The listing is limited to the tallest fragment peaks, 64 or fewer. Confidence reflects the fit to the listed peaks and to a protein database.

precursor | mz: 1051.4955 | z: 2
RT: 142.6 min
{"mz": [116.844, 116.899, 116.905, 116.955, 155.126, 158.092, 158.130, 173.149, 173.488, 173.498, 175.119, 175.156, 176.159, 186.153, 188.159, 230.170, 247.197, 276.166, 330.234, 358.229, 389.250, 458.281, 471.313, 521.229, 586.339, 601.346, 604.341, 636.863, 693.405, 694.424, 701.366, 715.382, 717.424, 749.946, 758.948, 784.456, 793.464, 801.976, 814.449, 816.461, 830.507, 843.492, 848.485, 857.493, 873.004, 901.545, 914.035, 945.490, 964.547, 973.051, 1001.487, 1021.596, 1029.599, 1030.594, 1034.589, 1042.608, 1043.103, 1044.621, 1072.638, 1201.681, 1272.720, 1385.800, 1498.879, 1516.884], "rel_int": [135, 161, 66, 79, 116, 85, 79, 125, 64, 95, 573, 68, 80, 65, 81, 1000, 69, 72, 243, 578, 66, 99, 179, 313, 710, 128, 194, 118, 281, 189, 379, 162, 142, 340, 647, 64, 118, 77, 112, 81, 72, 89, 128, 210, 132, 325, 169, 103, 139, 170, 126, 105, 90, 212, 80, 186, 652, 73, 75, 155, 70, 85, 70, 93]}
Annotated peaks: [(175.119, "y1 +R"), (521.229, "y3 +C(cam)W"), (458.281, "b1 +(tmt)-K(succ)"), (586.339, "b3 +GA"), (701.366, "b4 +D"), (814.449, "b5 +I"), (945.490, "b6 +M"), (158.092, "y1-NH3"), (230.170, "intact tag")]
Peptide call: (tmt)-K(succ)GADIMYTGTVDC(cam)WR
Est. probability: 90%
PTMs: a TMT 6/10/11-plex tag on the N-terminus, succinylation on K1 and carbamidomethylation on C13 | Theoretical neutral mass: 2100.9812 Da | Bond coverage: 7 of 14 | Protein match: ADP/ATP translocase (SLC25A4, A0A4X1VRN7) | Observed mass: 2100.976 Da | Order not shown by the fragments: G2-A3, Y7-D12, C13-W14

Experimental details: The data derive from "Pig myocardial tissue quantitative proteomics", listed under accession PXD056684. In terms of species, the sample is from Sus scrofa domesticus. Experimental condition: strain: Large White; material: myocardial tissue. Proteolytic enzyme: trypsin. Fragment spectra were generated by HCD and measured on Orbitrap Fusion.